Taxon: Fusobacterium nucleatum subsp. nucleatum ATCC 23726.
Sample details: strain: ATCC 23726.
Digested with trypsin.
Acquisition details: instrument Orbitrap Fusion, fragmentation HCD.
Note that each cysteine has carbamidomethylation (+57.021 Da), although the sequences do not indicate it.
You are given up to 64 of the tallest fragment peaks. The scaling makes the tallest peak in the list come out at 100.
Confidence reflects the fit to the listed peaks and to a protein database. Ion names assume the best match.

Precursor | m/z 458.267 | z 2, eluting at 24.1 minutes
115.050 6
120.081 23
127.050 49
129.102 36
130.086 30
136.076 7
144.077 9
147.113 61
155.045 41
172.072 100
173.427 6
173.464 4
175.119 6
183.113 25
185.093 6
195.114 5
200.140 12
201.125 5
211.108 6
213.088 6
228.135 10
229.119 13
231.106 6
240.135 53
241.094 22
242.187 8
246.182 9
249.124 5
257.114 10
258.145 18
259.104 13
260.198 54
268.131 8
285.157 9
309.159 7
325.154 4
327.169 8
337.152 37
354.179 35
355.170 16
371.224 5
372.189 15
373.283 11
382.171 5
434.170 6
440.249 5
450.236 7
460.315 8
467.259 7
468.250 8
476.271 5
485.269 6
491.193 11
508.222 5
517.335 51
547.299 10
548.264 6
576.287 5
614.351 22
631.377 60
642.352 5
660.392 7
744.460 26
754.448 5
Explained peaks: 147.113 [y1], 260.198 [y2], 373.283 [y3], 460.315 [y4], 517.335 [y5], 631.377 [y6], 744.460 [y7], 172.072 [b2], 285.157 [b3], 129.102 [y1-H2O], 130.086 [y1-NH3], 242.187 [y2-H2O], 614.351 [y6-NH3], 155.045 [b2-NH3], 268.131 [b3-NH3], 382.171 [b4-NH3], 144.077 [a2], 183.113 [internal SI-H2O], 200.140 [internal NL-CO], 201.125 [internal SI], 228.135 [internal NL], 240.135 [internal GSI-H2O], 241.094 [internal NGS-H2O], 258.145 [internal GSI], 259.104 [internal NGS], 372.189 [internal LNGS]
Peptide: GNLNGSILK 99%
Formula: C39H70N12O13; Matched intensity: 65%; From protein: Fe(3+) ions import ATP-binding protein FbpC (fbpC, Q8RGC8); Observed mass: 914.519 Da; Order taken from the database: G1-N2